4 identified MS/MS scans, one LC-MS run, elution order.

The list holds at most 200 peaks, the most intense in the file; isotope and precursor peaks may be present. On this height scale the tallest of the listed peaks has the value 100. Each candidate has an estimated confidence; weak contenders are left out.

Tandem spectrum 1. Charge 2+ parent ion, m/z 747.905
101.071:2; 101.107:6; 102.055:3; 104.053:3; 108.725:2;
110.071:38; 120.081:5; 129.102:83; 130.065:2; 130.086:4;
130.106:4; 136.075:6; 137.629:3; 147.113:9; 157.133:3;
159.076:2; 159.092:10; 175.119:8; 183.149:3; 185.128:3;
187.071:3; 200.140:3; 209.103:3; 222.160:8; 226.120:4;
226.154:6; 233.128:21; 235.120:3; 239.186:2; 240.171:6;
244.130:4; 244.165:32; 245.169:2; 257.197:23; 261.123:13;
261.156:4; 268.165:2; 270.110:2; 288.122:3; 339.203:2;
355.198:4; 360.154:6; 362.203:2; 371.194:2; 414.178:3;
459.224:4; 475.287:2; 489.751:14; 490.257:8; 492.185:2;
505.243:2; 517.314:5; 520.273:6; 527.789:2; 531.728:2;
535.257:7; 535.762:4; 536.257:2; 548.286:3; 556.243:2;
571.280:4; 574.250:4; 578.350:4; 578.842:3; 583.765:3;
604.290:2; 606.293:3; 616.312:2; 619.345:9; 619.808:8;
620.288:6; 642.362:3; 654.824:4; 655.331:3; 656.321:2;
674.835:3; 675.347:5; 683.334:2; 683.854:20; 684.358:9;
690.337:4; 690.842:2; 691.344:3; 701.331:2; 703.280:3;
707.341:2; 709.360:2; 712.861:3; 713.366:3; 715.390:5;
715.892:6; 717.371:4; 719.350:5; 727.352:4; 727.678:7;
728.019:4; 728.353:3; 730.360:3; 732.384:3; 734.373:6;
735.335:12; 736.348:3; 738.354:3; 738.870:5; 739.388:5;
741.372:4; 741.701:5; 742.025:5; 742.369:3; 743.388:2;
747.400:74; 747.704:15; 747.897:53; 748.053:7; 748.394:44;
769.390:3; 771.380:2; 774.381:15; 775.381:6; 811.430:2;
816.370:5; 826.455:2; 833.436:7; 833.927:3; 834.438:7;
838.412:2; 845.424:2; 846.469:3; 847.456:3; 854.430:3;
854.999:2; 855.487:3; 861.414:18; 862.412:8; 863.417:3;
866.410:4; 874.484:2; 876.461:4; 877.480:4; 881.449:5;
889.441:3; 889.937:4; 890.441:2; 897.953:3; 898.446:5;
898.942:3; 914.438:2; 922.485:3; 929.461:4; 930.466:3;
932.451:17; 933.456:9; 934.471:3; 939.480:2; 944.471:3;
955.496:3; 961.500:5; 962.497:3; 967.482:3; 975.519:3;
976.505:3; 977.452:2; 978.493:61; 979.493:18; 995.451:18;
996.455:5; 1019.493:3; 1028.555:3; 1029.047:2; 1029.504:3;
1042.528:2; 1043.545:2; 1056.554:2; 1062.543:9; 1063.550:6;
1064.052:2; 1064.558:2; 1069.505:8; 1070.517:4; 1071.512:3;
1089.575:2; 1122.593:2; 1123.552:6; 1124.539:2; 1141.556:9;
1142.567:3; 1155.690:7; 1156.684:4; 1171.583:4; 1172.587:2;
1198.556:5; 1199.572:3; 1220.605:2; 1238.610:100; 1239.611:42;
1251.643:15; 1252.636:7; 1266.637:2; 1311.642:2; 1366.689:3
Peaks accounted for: 101.107 a1, 102.055 imm(E), 120.081 imm(F), 129.102 y1-H2O, 130.086 y1-NH3, 130.106 y1-H2O+i, 136.075 imm(Y), 147.113 y1, 226.154 y2-H2O, 233.128 int PY-CO, 239.186 b2-H2O, 240.171 b2-NH3, 244.165 y2, 245.169 y2+i, 257.197 b2, 261.123 int PY, 355.198 y3-H2O, 360.154 int PFD, 459.224 int PFDV, 489.751 y8(2+), 490.257 y8(2+)+i, 505.243 int PYPF, 517.314 b4, 520.273 y4, 571.280 y9(2+), 606.293 int PFDVF, 619.345 y5, 619.808 y10(2+), 675.347 y11-NH3(2+), 683.854 y11(2+), 684.358 y11(2+)+i, 734.373 y6, 735.335 int PFDVFE, 739.388 parent-NH3(2+), 876.461 b7, 881.449 y7, 978.493 y8, 979.493 y8+i, 1122.593 b9, 1123.552 y9-H2O, 1124.539 y9-NH3, 1141.556 y9, 1142.567 y9+i, 1220.605 y10-H2O, 1238.610 y10, 1239.611 y10+i, 1251.643 b10, 1252.636 b10+i
Best hit: KKPYPFDVFEPK
Assignment confidence: near certain, 99%
Competing matches: nothing close

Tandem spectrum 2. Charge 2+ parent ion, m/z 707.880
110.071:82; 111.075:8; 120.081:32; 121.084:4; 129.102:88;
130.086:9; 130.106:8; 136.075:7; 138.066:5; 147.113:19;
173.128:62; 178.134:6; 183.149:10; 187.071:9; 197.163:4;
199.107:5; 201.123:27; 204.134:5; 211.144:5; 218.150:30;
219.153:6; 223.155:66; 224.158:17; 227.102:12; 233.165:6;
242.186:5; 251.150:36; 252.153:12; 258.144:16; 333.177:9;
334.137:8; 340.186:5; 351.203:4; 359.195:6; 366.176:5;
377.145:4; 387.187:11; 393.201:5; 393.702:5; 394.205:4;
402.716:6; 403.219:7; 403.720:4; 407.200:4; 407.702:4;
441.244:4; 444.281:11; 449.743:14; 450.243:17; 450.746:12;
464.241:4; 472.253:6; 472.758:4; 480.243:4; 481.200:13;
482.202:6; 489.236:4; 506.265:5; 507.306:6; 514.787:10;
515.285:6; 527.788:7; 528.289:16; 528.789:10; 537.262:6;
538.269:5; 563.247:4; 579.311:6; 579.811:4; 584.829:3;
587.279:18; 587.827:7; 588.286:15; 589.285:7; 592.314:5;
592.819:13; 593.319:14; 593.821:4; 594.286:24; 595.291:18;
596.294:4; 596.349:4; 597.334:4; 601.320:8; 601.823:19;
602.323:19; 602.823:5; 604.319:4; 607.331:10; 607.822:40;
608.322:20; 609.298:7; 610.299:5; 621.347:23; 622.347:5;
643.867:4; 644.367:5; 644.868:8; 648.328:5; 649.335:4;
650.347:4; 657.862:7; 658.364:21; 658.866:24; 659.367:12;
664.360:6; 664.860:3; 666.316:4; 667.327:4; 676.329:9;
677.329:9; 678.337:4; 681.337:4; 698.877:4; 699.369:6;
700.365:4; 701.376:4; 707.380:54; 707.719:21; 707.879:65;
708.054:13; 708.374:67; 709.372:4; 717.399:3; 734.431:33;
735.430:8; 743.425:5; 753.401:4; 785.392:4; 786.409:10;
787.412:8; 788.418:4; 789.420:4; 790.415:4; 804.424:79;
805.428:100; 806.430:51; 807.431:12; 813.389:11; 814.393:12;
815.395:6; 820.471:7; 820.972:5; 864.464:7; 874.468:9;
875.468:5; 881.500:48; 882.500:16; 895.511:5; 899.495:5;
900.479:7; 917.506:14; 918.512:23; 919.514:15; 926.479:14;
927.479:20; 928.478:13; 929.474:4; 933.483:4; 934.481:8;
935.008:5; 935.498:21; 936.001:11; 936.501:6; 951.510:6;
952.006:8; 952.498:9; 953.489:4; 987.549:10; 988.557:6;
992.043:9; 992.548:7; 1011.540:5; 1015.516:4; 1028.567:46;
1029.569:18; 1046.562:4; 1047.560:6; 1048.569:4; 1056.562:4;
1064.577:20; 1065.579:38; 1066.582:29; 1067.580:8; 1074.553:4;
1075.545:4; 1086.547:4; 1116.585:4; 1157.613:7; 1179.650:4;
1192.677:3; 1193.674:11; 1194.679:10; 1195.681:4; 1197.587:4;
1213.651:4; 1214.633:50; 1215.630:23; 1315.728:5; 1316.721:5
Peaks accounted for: 120.081 imm(F), 121.084 imm(F)+i, 129.102 y1-H2O, 130.086 y1-NH3, 130.106 y1-H2O+i, 147.113 y1, 173.128 a2, 201.123 b2, 204.134 y2, 258.144 b3, 334.137 int GEF, 351.203 y3, 359.195 a4, 387.187 b4, 507.306 y4, 514.787 y8(2+), 515.285 y8(2+)+i, 579.311 y9(2+), 579.811 y9(2+)+i, 604.319 y5-NH3, 607.822 y10(2+), 608.322 y10(2+)+i, 621.347 y5, 622.347 y5+i, 664.360 y11(2+), 664.860 y11(2+)+i, 698.877 parent-H2O(2+), 699.369 parent-NH3(2+), 707.879 parent(2+), 708.374 parent(2+)+i, 717.399 y6-NH3, 734.431 y6, 735.430 y6+i, 881.500 y7, 882.500 y7+i, 1011.540 y8-NH3, 1028.567 y8, 1029.569 y8+i, 1157.613 y9, 1214.633 y10, 1215.630 y10+i
Best hit: SLGEFFLNRFGK
Assignment confidence: near certain, 99%
Competing matches: nothing close
Apparently also in the isolation window: HIDDKGFIKFLPLGGFDAK (3+, m/z 706.72): 218.150 y2, 251.150 b2, 333.177 y3, 366.176 b3, 480.243 y4, 594.286 y6, 609.298 b5, 666.316 b6, 804.424 y8, 813.389 b7, 917.506 y9, 926.479 b8, 1064.577 y10, 1192.677 y11

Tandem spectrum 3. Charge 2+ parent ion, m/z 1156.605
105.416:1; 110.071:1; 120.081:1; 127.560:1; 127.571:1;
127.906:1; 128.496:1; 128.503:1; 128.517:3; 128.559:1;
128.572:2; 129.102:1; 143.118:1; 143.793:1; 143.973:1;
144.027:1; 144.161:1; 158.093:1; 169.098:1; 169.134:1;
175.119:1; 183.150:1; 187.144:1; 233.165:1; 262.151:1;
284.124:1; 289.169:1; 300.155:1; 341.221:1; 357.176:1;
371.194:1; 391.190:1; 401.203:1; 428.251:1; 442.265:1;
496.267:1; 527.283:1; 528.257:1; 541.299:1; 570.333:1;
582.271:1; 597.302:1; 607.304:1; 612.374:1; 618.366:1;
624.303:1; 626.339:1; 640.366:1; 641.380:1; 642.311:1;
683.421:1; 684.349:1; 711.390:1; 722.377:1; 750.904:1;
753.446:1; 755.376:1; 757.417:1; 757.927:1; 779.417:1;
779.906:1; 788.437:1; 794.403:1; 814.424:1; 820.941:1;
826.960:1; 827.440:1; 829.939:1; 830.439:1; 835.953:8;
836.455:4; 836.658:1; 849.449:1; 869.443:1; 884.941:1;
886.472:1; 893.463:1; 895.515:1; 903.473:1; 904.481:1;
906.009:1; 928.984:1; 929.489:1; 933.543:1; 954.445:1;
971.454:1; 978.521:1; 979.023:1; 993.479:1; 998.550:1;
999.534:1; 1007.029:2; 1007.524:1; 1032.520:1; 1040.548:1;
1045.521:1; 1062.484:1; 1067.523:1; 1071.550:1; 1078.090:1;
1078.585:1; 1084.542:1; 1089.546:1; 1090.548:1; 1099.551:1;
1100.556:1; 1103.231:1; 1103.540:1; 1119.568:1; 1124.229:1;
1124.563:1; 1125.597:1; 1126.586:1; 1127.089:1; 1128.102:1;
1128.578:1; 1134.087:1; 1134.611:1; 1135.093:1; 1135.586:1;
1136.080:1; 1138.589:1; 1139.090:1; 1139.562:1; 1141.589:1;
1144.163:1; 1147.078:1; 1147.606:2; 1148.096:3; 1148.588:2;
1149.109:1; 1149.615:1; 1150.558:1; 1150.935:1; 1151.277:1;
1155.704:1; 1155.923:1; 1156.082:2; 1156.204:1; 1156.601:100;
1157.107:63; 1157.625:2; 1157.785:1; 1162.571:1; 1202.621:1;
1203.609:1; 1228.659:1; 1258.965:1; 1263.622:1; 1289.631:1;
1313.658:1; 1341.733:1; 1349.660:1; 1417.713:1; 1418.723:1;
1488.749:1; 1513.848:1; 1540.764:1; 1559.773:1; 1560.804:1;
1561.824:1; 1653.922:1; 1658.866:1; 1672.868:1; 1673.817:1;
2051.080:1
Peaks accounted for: 110.071 imm(H), 120.081 imm(F), 143.118 a2, 158.093 y1-NH3, 175.119 y1, 262.151 y2, 300.155 b3, 341.221 int LGGL, 357.176 b4, 391.190 y3, 401.203 int LGTE, 527.283 b6, 528.257 y4, 624.303 b7-H2O, 642.311 b7, 684.349 y5, 722.377 y12(2+), 750.904 y13(2+), 779.417 y14(2+), 794.403 b9-H2O, 826.960 y15-H2O(2+), 827.440 y15-NH3(2+), 835.953 y15(2+), 836.455 y15(2+)+i, 869.443 b10, 884.941 y16-NH3(2+), 893.463 y16(2+), 928.984 y17(2+), 929.489 y17(2+)+i, 954.445 y8-NH3, 971.454 y8, 978.521 y18(2+), 979.023 y18(2+)+i, 1007.029 y19(2+), 1007.524 y19(2+)+i, 1067.523 y9-NH3, 1071.550 y20(2+), 1084.542 y9, 1147.606 parent-H2O(2+), 1148.096 parent-NH3(2+), 1156.601 parent(2+), 1157.107 parent(2+)+i, 1228.659 b13, 1313.658 y11-NH3, 1341.733 b14, 1540.764 y14-NH3, 2051.080 b20
Best hit: LGEGVADLGGLFVLGTERHESR
Assignment confidence: near certain, 99%
Competing matches: nothing close
Apparently also in the isolation window: IGEAVGIIAAQSIGEPGTQLTMR (2+, m/z 1156.61): 371.194 b4, 640.366 b7, 753.446 b8, 903.473 y8, 1032.520 y9, 1202.621 y11, 1417.713 y13, 1488.749 y14, 1672.868 y16

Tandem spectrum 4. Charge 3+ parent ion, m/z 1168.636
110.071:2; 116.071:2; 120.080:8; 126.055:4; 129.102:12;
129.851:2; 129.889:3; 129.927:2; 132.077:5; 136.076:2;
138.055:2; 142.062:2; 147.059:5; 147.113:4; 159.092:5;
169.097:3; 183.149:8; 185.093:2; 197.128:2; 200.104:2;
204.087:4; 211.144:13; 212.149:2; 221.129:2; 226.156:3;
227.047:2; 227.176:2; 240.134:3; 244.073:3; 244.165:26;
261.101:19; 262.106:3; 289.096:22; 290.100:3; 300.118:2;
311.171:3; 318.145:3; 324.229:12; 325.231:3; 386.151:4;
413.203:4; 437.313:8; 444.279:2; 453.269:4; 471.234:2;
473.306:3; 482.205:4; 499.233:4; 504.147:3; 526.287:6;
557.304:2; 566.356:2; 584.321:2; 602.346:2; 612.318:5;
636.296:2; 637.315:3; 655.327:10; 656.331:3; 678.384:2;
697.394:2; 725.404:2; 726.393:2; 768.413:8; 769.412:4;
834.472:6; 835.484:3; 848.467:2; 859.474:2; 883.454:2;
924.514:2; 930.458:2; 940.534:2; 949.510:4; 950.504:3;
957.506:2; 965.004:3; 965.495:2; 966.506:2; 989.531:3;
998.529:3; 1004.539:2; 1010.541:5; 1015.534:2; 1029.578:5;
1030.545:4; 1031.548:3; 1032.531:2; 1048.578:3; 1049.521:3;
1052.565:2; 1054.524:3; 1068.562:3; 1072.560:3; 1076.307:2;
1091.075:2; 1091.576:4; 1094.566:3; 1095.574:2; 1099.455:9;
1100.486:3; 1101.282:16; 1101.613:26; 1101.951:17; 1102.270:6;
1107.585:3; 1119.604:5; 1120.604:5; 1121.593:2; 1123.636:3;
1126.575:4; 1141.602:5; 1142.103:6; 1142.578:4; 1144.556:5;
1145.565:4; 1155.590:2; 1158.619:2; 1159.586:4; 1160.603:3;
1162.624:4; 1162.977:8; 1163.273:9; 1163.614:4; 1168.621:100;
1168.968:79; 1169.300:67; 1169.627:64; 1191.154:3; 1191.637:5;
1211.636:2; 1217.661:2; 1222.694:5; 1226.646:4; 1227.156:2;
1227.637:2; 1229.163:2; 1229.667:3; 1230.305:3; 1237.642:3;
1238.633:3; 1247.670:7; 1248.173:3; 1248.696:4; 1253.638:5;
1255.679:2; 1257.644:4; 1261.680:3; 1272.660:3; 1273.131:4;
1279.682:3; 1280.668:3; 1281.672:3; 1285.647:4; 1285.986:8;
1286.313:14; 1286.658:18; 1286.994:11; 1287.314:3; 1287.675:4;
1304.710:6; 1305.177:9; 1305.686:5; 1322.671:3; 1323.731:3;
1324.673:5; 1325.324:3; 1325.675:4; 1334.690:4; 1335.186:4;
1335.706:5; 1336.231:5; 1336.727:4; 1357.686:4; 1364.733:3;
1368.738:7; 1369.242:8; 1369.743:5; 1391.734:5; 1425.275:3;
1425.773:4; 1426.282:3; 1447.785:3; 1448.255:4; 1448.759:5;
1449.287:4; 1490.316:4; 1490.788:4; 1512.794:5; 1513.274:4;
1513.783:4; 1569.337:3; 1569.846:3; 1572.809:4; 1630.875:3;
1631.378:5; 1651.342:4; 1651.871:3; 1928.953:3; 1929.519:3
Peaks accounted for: 120.080 imm(F), 129.102 y1-H2O, 147.113 y1, 226.156 y2-H2O, 244.165 y2, 300.118 b3, 324.229 int PLL, 325.231 int PLL+i, 413.203 b4, 444.279 y4, 453.269 int PLLE, 526.287 b5, 566.356 int PLLEI, 637.315 b6-H2O, 655.327 b6, 656.331 b6+i, 678.384 y6, 768.413 b7, 769.412 b7+i, 834.472 y8, 924.514 y18(2+), 949.510 y9, 1010.541 b9, 1030.545 y10-H2O, 1031.548 y10-H2O+i, 1048.578 y10, 1072.560 b20(2+), 1091.075 y21(2+), 1091.576 y21(2+)+i, 1101.282 y31(3+), 1101.613 y31(3+)+i, 1101.951 y31(3+)+2i, 1119.604 y11, 1120.604 y11+i, 1123.636 b10, 1141.602 y22(2+), 1142.103 y22(2+)+i, 1162.624 parent-H2O(3+), 1162.977 parent-NH3(3+), 1191.154 y23(2+), 1222.694 b11, 1247.670 y24(2+), 1248.173 y24(2+)+i, 1304.710 y25(2+), 1323.731 b12, 1335.706 b25(2+), 1368.738 y26(2+), 1369.242 y26(2+)+i, 1369.743 y26(2+)+2i, 1425.275 y27(2+), 1425.773 y27(2+)+i, 1426.282 y27(2+)+2i, 1448.255 b28-H2O(2+), 1448.759 b28-H2O(2+)+i, 1572.809 b30-NH3(2+), 1630.875 b31(2+), 1631.378 b31(2+)+i
Best hit: SDPLLEIKNLVTGFETESGLLKAVDGVSFTVPK
Assignment confidence: very likely, 90%
Competing matches: nothing close

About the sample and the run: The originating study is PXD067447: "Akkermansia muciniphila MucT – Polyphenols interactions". Species: Akkermansia muciniphila ATCC BAA-835. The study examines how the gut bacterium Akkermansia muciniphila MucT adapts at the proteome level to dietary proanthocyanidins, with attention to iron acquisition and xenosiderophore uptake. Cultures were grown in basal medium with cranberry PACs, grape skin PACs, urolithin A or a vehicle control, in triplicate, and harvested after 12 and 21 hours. Recorded for this sample: strain: MucT (ATCC BAA-835); material: cells; medium: basal medium; treatment: vehicle control; time: 21 h. Protease for the digest: trypsin. Spectra were recorded on Orbitrap Exploris 480 using HCD fragmentation.